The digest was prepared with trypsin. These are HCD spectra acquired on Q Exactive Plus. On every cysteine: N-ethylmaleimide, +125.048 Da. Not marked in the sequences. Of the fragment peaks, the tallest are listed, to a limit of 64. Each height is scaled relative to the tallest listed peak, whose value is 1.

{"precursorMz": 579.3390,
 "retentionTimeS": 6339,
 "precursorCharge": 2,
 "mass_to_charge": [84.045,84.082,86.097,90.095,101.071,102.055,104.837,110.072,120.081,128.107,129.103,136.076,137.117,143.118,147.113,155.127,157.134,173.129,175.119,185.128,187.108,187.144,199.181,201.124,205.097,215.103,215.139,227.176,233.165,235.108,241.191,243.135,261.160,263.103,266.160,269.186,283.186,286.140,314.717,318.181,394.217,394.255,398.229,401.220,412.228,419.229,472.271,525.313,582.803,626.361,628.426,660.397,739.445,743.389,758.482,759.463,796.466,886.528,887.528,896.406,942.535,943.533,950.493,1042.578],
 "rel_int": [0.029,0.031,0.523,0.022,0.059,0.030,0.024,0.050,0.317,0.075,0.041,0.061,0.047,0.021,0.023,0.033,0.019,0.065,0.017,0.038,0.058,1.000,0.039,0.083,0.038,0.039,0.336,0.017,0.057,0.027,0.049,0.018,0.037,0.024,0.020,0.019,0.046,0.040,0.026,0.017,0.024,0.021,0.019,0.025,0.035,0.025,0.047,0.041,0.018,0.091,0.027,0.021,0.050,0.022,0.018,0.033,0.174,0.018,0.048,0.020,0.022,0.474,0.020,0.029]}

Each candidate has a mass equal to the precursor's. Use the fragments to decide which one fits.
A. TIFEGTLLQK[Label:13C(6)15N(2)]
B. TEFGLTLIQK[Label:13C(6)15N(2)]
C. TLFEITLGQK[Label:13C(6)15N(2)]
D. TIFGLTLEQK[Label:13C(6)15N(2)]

TIFGLTLEQK[Label:13C(6)15N(2)] (D).

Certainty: firm, 99%
Ions assigned: [(155.127, "y1"), (283.186, "y2"), (412.228, "y3"), (525.313, "y4"), (626.361, "y5"), (739.445, "y6"), (796.466, "y7"), (943.533, "y8"), (472.271, "y8(2+)"), (215.139, "b2"), (419.229, "b4"), (137.117, "y1-H2O"), (266.160, "y2-NH3"), (394.217, "y3-H2O"), (401.220, "b4-H2O"), (187.144, "a2"), (205.097, "int(FG)"), (233.165, "int(IF-CO)"), (243.135, "int(LE)"), (261.160, "int(IF)"), (318.181, "int(IFG)"), (84.045, "imm. E-H2O"), (86.097, "imm. L/I"), (101.071, "imm. Q"), (102.055, "imm. E"), (120.081, "imm. F")]